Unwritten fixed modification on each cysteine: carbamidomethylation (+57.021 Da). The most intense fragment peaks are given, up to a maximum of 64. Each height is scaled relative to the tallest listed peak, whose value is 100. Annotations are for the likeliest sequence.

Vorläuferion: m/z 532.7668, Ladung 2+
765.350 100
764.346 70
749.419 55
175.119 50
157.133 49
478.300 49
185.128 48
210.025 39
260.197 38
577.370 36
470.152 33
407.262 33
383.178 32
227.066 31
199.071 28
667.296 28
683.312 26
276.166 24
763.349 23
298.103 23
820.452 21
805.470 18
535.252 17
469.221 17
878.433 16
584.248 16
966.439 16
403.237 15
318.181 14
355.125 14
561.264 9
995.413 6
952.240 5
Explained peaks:
ion	m/z
y(7)	749.419
y(4)	478.300
y(2)	260.197
y(5)	577.370
b(5)-H2O	470.152
y(3)	407.262
b(2)-H2O	227.066
b(3)-H2O	298.103
y(8)	820.452
VAF internal	318.181
b(4)-H2O	355.125
Best candidate: EDAGDVAFIK, probability 99%
Mods: none
Calculated mass: 1063.5186 Da
Error: +0.4 ppm
Matched intensity: 35%
Bond coverage: 6 of 9
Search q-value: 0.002
Order taken from the database: E1-D2, G4-D5, I9-K10

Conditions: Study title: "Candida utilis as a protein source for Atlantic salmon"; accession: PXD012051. Sample organism: Salmo salar. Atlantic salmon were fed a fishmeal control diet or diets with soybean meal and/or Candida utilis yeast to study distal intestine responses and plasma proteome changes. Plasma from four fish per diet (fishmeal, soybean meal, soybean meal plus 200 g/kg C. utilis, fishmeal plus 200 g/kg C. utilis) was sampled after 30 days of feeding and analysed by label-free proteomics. The sample: material: blood plasma. Digestion was done with trypsin. Instrument for these spectra: Q Exactive.